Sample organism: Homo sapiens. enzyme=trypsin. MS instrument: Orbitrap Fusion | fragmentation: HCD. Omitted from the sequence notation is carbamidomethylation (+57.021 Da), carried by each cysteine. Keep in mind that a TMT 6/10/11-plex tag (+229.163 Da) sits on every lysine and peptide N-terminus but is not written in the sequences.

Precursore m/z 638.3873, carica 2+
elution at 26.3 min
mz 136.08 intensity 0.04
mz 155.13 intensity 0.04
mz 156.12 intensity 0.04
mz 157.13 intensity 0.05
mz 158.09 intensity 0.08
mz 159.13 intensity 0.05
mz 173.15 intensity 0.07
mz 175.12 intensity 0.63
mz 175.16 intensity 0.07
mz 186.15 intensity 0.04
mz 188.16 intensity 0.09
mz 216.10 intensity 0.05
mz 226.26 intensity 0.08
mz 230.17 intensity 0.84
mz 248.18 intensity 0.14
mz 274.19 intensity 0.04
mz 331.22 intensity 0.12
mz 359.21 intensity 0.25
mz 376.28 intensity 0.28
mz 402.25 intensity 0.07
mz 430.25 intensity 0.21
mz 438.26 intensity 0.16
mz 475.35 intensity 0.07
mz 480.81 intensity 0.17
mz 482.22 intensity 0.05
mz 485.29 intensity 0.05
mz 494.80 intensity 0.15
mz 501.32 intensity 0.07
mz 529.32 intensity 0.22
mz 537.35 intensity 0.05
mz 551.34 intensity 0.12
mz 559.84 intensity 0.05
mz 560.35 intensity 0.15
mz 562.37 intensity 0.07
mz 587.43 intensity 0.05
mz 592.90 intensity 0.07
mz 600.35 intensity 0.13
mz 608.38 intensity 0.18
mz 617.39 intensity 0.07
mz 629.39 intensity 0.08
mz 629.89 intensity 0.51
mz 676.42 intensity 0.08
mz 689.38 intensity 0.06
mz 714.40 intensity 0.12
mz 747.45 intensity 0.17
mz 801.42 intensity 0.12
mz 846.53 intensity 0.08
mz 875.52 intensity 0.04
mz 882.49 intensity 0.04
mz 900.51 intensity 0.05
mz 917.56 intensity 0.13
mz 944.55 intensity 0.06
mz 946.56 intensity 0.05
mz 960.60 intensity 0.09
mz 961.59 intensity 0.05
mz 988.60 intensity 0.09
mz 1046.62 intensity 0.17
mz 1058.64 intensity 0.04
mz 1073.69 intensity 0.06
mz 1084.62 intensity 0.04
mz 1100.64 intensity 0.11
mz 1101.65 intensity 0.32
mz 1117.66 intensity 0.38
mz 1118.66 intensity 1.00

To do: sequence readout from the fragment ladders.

Taking the precursor at m/z 638.3873 with its charge of 2+, we get a neutral mass of 1274.760 Da.

y series from the C-terminal end, starting value H2O + H+ (19.018):
y1 376.28: +357.26 = K(+229.16)
y2 475.35: +99.07 = V
y3 562.37: +87.02 = S
y4 676.42: +114.05 = N
y5 747.45: +71.03 = A
y6 846.53: +99.08 = V
y7 917.56: +71.03 = A
What remains between the final y ion and the whole peptide (MH+)? 358.21 = E with the terminal +229.16

b series, read from the N-terminus, starting from a proton (1.007):
b1 359.21: +358.20 = E with the terminal +229.16
b2 430.25: +71.04 = A
b3 529.32: +99.07 = V
b4 600.35: +71.03 = A
b5 714.40: +114.05 = N
b6 801.42: +87.02 = S
b7 900.51: +99.09 = V
End of the b ladder to MH+ - H2O: 357.25 = K(+229.16)

The peptide EAVANSVK is the match, with a theoretical mass of 1274.760 Da.

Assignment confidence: firm, 99%
Fragment ions: tag ion (230.17), a1 (331.22), b1 (359.21), y1 (376.28), a2 (402.25), b2 (430.25), y2 (475.35), a3 (501.32), b3 (529.32), y3 (562.37), b4 (600.35), precursor-H2O 2+ (629.39), precursor-NH3 2+ (629.89), y4 (676.42), b5 (714.40), y5 (747.45), b6 (801.42), y6 (846.53), b7-H2O (882.49), b7 (900.51), y7 (917.56)